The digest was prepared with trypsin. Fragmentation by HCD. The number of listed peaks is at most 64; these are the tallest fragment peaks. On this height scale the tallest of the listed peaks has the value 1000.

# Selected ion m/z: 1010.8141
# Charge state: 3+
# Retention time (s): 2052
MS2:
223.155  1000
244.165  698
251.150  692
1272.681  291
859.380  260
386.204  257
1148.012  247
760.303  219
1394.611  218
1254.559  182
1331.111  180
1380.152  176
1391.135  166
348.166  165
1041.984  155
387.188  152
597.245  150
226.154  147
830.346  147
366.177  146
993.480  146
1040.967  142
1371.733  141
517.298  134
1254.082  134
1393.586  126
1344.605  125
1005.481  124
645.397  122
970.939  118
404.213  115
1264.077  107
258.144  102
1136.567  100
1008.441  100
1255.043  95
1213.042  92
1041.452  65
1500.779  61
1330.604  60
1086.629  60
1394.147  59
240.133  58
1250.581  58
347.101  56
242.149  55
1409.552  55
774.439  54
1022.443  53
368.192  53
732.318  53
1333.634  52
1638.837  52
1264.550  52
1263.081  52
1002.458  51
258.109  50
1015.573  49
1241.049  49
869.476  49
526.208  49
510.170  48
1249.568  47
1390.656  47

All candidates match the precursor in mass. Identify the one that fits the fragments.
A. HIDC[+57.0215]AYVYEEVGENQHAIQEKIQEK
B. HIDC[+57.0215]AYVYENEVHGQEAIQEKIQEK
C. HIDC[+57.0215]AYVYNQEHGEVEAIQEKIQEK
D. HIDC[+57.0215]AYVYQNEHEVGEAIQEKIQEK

D
Count of matched b and y ions: 15 for A, 15 for B, 18 for C and 21 for D.

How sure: 99%
Identified fragments:
223.16,a2+
251.15,b2+
1272.68,y11+
859.38,b7+
386.20,y3-H2O+
760.30,b6+
348.17,b3-H2O+
387.19,y3-NH3+
597.25,b5+
830.35,b13++
366.18,b3+
1371.73,y12+
517.30,y4+
1393.59,b11+
645.40,y5+
404.21,y3+
258.14,y2-H2O+
1008.44,b17++
1500.78,y13+
1086.63,y9+
347.10,internal DC[+57.0215]A
242.15,internal IQ
774.44,y6+
1022.44,b8+
732.32,a6+
1264.55,b10+
258.11,internal QE
1015.57,y8+
526.21,b4+
1390.66,y23++